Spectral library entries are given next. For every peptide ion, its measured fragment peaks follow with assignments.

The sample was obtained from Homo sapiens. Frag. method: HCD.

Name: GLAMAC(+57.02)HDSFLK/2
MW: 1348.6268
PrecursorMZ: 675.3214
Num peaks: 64
101.072 6
104.054 11 immonium M
110.072 45 immonium H
120.081 27 immonium F
127.087 11
129.103 45 y1-H2O
130.087 35 y1-NH3
131.118 3
133.043 6 immonium C(cam)
136.076 15
143.118 100 a2
147.113 59 y1
159.092 10
159.113 3
171.113 93 b2
175.090 16 internal AM-CO
175.119 9
197.129 14
203.086 14 internal AM
209.103 9
226.156 7
242.151 91 b3
242.187 3 y2-H2O
251.151 3
253.093 6 internal HD
260.198 19 y2
297.192 9
298.095 3 internal C(+57.02)H
333.192 3
343.176 3
373.192 7 b4
407.264 4 y3
413.123 3 internal C(+57.02)HD
416.236 3
453.711 7 y7^2
484.165 3 internal AC(+57.02)HD
489.229 14 y8^2
494.300 18 y4
554.751 26 y9^2
571.195 7
575.788 3
590.269 38 y10^2
609.328 12 y5
610.322 6
643.350 7
646.811 3 y11^2
686.239 3
700.248 3
718.257 3
741.317 3 b7
746.384 23 y6
748.372 3
760.306 4
831.338 7
906.419 34 y7
920.333 3
962.390 4
977.454 51 y8
1062.463 3
1090.448 14 b10
1108.496 32 y9
1179.526 21 y10
1203.524 8 b11
1204.510 3
Conf.: 99%

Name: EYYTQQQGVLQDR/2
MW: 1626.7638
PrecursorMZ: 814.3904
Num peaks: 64
136.076 99 immonium Y
158.093 5 y1-NH3
175.119 43 y1
212.103 5 internal TQ-H2O
230.114 16 internal TQ
237.123 11
240.098 10
243.109 7
244.166 11
247.108 31
257.125 12 internal QQ
263.070 12
265.119 100 a2
273.119 6 y2-NH3
275.103 20 b2-H2O
285.156 5 internal QGV
290.146 17 y2
293.113 52 b2
299.139 5
334.107 6
341.145 5
358.172 8 internal TQQ
362.138 11
368.156 7
369.177 6
375.168 6 internal YTQ-H2O
393.178 5 internal YTQ
396.188 6
401.179 10 y3-NH3
410.170 6
415.159 5
417.144 5
418.204 28 y3
425.178 7
435.154 23
438.166 10 b3-H2O
456.177 8 b3
470.224 6
506.229 14
514.261 8 y4-NH3
516.214 8
521.203 11
527.275 9 y9-H2O^2
531.289 52 y4
534.223 14
538.228 6
539.214 12 b4-H2O
557.225 5 b4
630.357 11 y5
649.264 6
687.379 73 y6
772.430 14
797.422 10 y7-H2O
798.409 28 y7-NH3
908.462 5
925.486 9 y8-H2O
926.471 26 y8-NH3
943.497 58 y8
1036.531 5
1054.529 22 y9-NH3
1071.554 38 y9
1155.584 8 y10-NH3
1172.603 46 y10
1335.663 17 y11
Conf.: 99%